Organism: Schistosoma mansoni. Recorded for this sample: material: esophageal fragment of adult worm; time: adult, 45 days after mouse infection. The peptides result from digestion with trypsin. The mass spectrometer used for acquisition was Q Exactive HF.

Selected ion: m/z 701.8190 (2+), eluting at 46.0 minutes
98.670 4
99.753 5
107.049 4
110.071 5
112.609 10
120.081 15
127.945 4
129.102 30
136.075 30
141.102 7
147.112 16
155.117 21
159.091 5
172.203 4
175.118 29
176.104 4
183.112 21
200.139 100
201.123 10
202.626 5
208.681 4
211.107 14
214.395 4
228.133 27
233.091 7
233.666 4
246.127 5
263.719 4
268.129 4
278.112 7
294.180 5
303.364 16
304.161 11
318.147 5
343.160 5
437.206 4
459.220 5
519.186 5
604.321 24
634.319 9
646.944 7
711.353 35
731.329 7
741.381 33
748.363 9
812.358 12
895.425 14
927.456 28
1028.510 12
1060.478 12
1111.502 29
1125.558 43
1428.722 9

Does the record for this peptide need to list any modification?
The answer is yes: oxidation on M7.

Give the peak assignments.
immonium F (120.081), y1-H2O (129.102), y1 (147.112), a2 (200.139), b2-NH3 (211.107), b2 (228.133), y2 (294.180), b3 (343.160), NM[Oxidation]EQ internal (519.186), y5-CH4SO (634.319), y6-CH4SO (748.363), y6 (812.358), y7-CH4SO (895.425), y8 (1060.478), y9-CH4SO (1111.502)

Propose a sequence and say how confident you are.
#1 NLDTFNM[Oxidation]EQFK [secure, 99%]